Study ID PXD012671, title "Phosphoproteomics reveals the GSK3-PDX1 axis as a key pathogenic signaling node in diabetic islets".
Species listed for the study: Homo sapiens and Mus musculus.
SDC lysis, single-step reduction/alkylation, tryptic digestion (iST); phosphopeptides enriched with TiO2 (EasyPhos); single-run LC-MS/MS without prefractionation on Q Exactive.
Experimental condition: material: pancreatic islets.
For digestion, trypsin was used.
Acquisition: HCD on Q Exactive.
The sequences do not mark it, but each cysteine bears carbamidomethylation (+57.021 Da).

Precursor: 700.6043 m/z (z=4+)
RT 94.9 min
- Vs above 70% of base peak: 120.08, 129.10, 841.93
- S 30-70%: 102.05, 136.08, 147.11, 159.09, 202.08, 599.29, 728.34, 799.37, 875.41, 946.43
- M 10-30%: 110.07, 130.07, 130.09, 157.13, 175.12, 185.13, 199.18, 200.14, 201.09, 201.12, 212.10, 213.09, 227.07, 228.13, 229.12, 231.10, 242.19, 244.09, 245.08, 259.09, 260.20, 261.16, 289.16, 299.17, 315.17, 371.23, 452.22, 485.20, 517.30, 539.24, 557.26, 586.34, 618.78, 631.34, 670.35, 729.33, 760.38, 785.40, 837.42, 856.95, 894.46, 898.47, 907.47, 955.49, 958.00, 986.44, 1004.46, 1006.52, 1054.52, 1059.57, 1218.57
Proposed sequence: LKEEIDLLNRDLDDIEDENEQLK (99%)
Mods: none | Elemental formula: C118H195N31O47 | Precursor error: +2.1 ppm | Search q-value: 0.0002 | Organism: Homo sapiens | Measured neutral mass: 2798.388 Da | Stretches of unproven order: L1-K2, E4-D14, E20-Q21
Marked peaks: 147.11 y1 | 260.20 y2 | 517.30 y4 | 631.34 y5 | 760.38 y6 | 875.41 y7 | 1004.46 y8 | 242.19 b2 | 371.23 b3 | 841.93 b14 2+ | 898.47 b15 2+ | 129.10 y1-H2O | 130.09 y1-NH3 | 986.44 y8-H2O | 102.05 immonium E
Probably co-isolated: EELNAISGPNEFAEFYNR/3 at m/z 700.66, with 175.12 y1 | 259.09 b2 | 289.16 y2 | 452.22 y3 | 557.26 b5 | 599.29 y4 | 799.37 y6